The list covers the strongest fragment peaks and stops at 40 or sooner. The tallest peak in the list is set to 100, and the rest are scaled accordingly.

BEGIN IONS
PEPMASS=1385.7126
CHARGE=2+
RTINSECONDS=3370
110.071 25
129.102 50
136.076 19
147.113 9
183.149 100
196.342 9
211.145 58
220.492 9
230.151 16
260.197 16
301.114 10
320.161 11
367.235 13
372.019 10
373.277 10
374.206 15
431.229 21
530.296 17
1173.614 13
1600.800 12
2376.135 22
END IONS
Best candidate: TKPIYGVQFHPEVAHTEYGNEILK (60%)
Fragment assignments:
y1 147.113
y2 260.197
y3 373.277
b2 230.151
y1-H2O 129.102
internal GNE 301.114
internal YGV 320.161
internal PIY 374.206
internal PIYG 431.229
internal PIYGV 530.296
immonium H 110.071
immonium Y 136.076

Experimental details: Taxon: Methanocaldococcus jannaschii. The study asks which residues near Asn109 catalyse its conversion to a stable succinimide in Methanocaldococcus jannaschii glutamine amidotransferase (MjGATase). Wild-type and single and double point-mutant proteins were purified, digested in-gel with trypsin and analysed by LC-MS/MS. The goal was to measure the proportions of intact Asn109, succinimide and Asp/isoAsp forms. Purified protein run on 12% SDS-PAGE, band cut out, reduced with DTT, in-gel trypsin digestion, C18 desalting; nanoLC (PepMap C18, 25 cm) Q Exactive HF, positive mode, data-dependent top-15 HCD MS/MS. Sample conditions: material: purified recombinant glutamine amidotransferase, in-gel tryptic peptides; genotype: D110N substitution. Digestion was done with trypsin. The mass spectrometer was Q Exactive HF.